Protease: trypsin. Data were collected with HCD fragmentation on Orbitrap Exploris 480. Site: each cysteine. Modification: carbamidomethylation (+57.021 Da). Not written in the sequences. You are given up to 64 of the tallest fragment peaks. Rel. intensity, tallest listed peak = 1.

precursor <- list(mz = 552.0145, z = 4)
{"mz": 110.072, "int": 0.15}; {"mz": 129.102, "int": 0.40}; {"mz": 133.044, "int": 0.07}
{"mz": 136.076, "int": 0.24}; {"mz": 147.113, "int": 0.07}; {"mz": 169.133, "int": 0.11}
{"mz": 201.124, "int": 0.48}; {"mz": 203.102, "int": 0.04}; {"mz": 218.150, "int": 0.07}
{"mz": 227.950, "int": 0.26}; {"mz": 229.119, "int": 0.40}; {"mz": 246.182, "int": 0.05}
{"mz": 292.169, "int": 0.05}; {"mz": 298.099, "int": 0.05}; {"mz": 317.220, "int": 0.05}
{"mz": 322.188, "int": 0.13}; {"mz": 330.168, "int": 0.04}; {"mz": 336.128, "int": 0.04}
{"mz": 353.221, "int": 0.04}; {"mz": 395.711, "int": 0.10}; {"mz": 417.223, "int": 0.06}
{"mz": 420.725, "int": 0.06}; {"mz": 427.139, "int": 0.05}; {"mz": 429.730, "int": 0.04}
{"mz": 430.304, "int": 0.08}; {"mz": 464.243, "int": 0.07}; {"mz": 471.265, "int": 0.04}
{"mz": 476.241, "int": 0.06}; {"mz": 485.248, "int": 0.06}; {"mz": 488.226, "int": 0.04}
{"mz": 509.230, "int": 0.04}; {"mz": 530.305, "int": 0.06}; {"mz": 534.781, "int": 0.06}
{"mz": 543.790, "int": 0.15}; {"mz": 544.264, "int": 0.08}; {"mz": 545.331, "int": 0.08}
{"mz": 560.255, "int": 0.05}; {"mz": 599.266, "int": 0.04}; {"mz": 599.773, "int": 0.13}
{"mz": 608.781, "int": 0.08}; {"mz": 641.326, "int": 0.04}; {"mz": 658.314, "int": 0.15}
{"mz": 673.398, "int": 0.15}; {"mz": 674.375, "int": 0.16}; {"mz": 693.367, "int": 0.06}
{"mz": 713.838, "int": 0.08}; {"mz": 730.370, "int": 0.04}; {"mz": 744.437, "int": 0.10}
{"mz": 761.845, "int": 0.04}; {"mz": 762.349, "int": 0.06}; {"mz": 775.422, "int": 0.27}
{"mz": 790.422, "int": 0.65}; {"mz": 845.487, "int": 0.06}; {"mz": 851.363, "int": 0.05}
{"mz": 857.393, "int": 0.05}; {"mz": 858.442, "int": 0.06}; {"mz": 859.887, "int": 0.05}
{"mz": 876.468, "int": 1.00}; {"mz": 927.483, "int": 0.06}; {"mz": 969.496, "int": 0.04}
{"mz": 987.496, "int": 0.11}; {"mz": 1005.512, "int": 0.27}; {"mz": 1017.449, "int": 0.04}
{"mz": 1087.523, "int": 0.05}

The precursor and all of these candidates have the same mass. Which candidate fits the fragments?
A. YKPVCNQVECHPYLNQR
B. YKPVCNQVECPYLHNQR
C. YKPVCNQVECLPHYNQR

A, that is, YKPVCNQVECHPYLNQR.

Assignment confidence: 99%
Marked peaks: 417.223: y3; 530.305: y4; 693.367: y5; 790.422: y6; 395.711: y6++; 927.483: y7; 464.243: y7++; 1087.523: y8; 544.264: y8++; 608.781: y9++; 658.314: y10++; 292.169: b2; 762.349: b6; 599.773: y9-H2O++; 713.838: y11-NH3++; 471.265: b4-NH3; 427.139: ECH internal; 110.072: Imm-H; 133.044: Imm-C(cam); 136.076: Imm-Y
Further peaks fit a co-eluting peptide: VETTEDLVAK (2+, m/z 552.79): 147.113: y1; 218.150: y2; 229.119: b2; 317.220: y3; 330.168: b3; 430.304: y4; 545.331: y5; 560.255: b5; 674.375: y6; 775.422: y7; 876.468: y8; 1005.512: y9